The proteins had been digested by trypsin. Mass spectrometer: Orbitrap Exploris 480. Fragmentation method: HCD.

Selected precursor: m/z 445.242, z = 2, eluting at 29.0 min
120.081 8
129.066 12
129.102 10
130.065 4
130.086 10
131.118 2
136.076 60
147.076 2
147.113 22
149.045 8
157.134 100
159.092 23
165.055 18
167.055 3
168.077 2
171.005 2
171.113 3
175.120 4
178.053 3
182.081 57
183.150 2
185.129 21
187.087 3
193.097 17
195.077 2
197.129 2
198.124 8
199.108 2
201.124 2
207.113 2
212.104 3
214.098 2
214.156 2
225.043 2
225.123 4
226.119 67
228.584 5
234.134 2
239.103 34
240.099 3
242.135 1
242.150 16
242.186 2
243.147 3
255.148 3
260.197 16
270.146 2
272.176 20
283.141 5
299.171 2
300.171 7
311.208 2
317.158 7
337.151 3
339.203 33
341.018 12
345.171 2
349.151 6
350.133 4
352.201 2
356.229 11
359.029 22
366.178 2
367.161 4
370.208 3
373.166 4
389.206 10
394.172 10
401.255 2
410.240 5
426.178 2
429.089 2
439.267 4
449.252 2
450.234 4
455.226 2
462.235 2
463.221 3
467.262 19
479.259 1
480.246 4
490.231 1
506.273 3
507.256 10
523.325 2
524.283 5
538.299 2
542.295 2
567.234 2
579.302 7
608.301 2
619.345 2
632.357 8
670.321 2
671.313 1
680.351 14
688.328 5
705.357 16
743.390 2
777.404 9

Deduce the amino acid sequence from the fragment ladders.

The precursor at m/z 445.242 with charge 2+ has a neutral mass of 888.469 Da.

Beginning at water plus a proton (19.018), read the y ions from the C-terminus:
y1 182.081: +163.063 = Y
y2 239.103: +57.022 = G
y3 367.161: +128.058 = Q
y4 480.246: +113.085 = L/I
y5 608.301: +128.055 = Q
y6 705.357: +97.056 = P
Taking the last y ion from MH+ leaves 184.12 = possibly A + L/I

b ions read from the N-terminal end; the starting point is a proton (1.007):
b2 185.129: +184.122 = possibly A + L/I
b4 410.240: +225.111 = possibly P + Q
b5 523.325: +113.085 = L/I
From the final b ion to the whole peptide (MH+ minus water): 348.14 = a stretch of undetermined residues

Combined: [184.122 Da]PQLQGY. These steps give only the mass of each gap. Any L could be I.

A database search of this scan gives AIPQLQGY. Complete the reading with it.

The gap of 184.122 is AI, calculated 184.121.
Calculated mass 888.471 Da; observed 888.469 Da.

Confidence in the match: 0.99
Ion assignments:
182.08,y1+ +Y
239.10,y2+ +G
367.16,y3+ +Q
480.25,y4+ +L
608.30,y5+ +Q
705.36,y6+ +P
185.13,b2+ +AI
410.24,b4+ +PQ
523.33,b5+ +L
349.15,y3-H2O+
350.13,y3-NH3+
462.24,y4-H2O+
463.22,y4-NH3+
688.33,y6-NH3+
157.13,a2+
299.17,int LQG
339.20,int IPQ
370.21,int QLQ
467.26,int PQLQ
524.28,int PQLQG
136.08,imm(Y)